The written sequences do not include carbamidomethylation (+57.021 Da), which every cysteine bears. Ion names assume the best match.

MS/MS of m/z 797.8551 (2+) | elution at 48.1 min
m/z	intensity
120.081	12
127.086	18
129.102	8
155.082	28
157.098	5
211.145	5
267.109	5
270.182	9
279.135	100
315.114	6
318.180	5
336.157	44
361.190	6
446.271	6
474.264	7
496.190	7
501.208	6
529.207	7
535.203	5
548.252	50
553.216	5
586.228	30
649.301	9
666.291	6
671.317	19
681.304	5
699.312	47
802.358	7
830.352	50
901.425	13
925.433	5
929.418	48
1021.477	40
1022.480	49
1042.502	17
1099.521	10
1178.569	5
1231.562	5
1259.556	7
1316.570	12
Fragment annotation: 279.135 (y2), 336.157 (y3), 496.190 (y4), 553.216 (y5), 666.291 (y6), 529.207 (b4), 586.228 (b5), 699.312 (b6), 830.352 (b7), 929.418 (b8), 1042.502 (b9), 1099.521 (b10), 1259.556 (b11), 1316.570 (b12), 681.304 (b6-H2O), 501.208 (a4), 671.317 (a6), 802.358 (a7), 901.425 (a8), 1231.562 (a11), 127.086 (int GP-CO), 155.082 (int GP), 267.109 (int EH), 270.182 (int VLG), 315.114 (int CGP), 120.081 (imm. F)
Peptide matches:
1) FDEHGIMVLGCGPY (secure, 99%)
Modifications: only the fixed ones | Chemical formula: C71H103N17O21S2 | Monoisotopic mass: 1593.6956 Da | Explained intensity: 72% | Cleavages seen: 9 of 13 | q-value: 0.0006 | Protein match: Carbamoyl-phosphate synthase [ammonia], mitochondrial (Cps1, Q8C196) | Protein's organism: Mus musculus | Observed mass: 1593.696 Da | Specificity: one end was not made by the enzyme | Order not shown by the fragments: F1-H4, P13-Y14

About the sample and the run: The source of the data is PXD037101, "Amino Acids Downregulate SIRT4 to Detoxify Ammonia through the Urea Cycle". The sample material stems from Mus musculus. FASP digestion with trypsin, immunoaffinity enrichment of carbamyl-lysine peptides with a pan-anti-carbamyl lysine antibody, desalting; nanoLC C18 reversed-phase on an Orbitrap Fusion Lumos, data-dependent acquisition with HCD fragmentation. The sample: material: liver; extract: carbamyl-lysine peptide immunoenrichment. The sample was digested using trypsin. Mass spectrometer Orbitrap Fusion Lumos, fragmentation HCD.